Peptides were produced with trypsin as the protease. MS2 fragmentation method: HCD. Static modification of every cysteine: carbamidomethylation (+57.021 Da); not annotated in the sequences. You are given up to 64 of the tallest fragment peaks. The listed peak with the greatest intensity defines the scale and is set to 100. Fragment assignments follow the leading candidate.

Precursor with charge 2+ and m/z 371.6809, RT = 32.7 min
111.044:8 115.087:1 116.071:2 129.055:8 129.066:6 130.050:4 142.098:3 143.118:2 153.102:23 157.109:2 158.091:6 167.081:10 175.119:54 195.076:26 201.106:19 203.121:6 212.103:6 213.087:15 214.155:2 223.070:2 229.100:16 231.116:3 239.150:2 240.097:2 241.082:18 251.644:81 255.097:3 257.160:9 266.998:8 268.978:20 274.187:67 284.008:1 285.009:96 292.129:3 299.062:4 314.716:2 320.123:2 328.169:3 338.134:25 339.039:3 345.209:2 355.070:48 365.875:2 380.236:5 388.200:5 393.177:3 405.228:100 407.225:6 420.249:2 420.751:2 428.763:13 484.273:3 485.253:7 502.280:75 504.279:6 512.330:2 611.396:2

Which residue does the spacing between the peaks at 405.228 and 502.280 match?
The gap equals 97.052 and corresponds to proline (P), which has a residue mass of 97.053.

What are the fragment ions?
175.119 (y1) | 274.187 (y2) | 405.228 (y3) | 502.280 (y4) | 251.644 (y4(2+)) | 241.082 (b2) | 338.134 (b3) | 157.109 (y1-18) | 158.091 (y1-17) | 257.160 (y2-17) | 388.200 (y3-17) | 484.273 (y4-18) | 485.253 (y4-17) | 223.070 (b2-18) | 320.123 (b3-18) | 213.087 (a2) | 201.106 (int PM-28) | 203.121 (int MV-28) | 229.100 (int PM) | 231.116 (int MV) | 328.169 (int PMV)

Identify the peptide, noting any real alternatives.
[Gln->pyro-Glu]-QEPMVR [0.95]

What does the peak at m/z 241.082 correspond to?
At m/z 241.082: b2, corresponding to the first 2 residues (QE), charge 1+.

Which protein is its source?
Disco-interacting protein 2 homolog C (DIP2C, Q9Y2E4), residues 374 to 379 (other genes whose proteins hold it: 1).

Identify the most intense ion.
That peak, m/z 405.228, is y3: the last 3 residues (MVR), charge 1+.